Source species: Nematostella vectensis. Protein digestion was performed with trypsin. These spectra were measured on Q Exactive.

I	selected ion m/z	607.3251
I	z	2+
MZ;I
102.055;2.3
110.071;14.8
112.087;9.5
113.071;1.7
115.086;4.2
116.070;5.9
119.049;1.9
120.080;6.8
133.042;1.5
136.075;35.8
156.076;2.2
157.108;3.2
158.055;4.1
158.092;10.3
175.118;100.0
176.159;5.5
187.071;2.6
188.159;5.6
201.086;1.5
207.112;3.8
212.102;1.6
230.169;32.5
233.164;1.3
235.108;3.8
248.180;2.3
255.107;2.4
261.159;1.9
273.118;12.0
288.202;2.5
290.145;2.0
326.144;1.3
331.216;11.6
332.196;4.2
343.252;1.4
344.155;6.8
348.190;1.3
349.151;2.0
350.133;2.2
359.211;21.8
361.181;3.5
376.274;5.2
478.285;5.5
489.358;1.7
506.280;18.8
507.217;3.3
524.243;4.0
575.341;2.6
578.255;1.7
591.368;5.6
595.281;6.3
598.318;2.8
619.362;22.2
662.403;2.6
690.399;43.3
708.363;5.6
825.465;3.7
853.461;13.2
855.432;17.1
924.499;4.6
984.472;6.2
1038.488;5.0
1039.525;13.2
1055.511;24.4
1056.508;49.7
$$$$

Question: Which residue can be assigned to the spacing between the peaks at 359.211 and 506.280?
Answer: Observed 147.069, residue mass 147.068, matched to phenylalanine (F).

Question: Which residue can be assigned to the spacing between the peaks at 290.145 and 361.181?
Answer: The gap amounts to 71.036; the matching residue is alanine (A) at residue mass 71.037.

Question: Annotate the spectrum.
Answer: 175.118: y1 | 290.145: y2 | 361.181: y3 | 524.243: y4 | 595.281: y5 | 708.363: y6 | 855.432: y7 | 359.211: b1 | 506.280: b2 | 619.362: b3 | 690.399: b4 | 853.461: b5 | 924.499: b6 | 1039.525: b7 | 157.108: y1-H2O | 158.092: y1-NH3 | 273.118: y2-NH3 | 344.155: y3-NH3 | 507.217: y4-NH3 | 578.255: y5-NH3 | 331.216: a1 | 478.285: a2 | 591.368: a3 | 662.403: a4 | 825.465: a5 | 598.318: p-H2O++ | 187.071: internal AD | 207.112: internal AY-CO | 233.164: internal FL-CO | 235.108: internal AY | 261.159: internal FL | 332.196: internal FLA | 348.190: internal LAY | 350.133: internal YAD | 102.055: imm. E | 112.087: imm. R-NH3 | 120.080: imm. F | 136.075: imm. Y | 230.169: intact tag

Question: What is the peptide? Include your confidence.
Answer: (tmt)-EFLAYADR
Estimated probability: 99%

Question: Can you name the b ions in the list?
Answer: b1, b2, b3, b4, b5, b6 and b7.

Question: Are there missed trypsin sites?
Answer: The peptide contains none.

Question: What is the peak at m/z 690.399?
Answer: You are looking at b4 at m/z 690.399, which corresponds to the first 4 residues (EFLA), charge 1+.